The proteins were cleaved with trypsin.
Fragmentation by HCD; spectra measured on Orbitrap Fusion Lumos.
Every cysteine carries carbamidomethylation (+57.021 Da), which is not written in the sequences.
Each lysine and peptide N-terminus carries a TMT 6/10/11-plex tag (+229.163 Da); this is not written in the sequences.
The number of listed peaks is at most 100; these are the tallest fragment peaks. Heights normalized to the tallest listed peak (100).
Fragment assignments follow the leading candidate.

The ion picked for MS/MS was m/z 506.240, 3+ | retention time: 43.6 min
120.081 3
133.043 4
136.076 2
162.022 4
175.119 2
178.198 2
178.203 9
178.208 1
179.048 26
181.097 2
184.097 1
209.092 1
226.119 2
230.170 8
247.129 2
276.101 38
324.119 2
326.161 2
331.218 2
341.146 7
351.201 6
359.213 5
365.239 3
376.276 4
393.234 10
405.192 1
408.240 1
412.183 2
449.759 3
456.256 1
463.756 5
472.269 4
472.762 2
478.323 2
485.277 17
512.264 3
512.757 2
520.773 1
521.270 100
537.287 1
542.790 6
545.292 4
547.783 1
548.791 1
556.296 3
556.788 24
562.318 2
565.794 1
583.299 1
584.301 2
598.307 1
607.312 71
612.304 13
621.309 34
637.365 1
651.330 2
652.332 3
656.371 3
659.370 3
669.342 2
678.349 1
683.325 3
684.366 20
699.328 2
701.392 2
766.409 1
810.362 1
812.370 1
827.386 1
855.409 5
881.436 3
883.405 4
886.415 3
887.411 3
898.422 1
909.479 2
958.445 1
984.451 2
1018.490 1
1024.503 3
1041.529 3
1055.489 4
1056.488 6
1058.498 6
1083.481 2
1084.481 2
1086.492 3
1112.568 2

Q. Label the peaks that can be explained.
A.
179.048,y1+ +C
276.101,y2+ +P
359.213,b1+ +E
545.292,b2+ +W
701.392,b3+ +R
351.201,b3++
463.756,b5++ +PQ
1041.529,b6+ +D
521.270,b6++
1112.568,b7+ +A
556.788,b7++
621.309,b8++ +E
684.366,b3-NH3+
909.479,b5-NH3+
1024.503,b6-NH3+
512.264,b6-H2O++
512.757,b6-NH3++
547.783,b7-H2O++
612.304,b8-H2O++
331.218,a1+
226.119,internal PQ
341.146,internal PQD
412.183,internal PQDA
133.043,imm. C(cam)
230.170,intact tag

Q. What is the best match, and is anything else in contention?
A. EWRPQDAEPC (99%)

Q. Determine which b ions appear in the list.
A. b1, b2, b3, b5, b6, b7 and b8.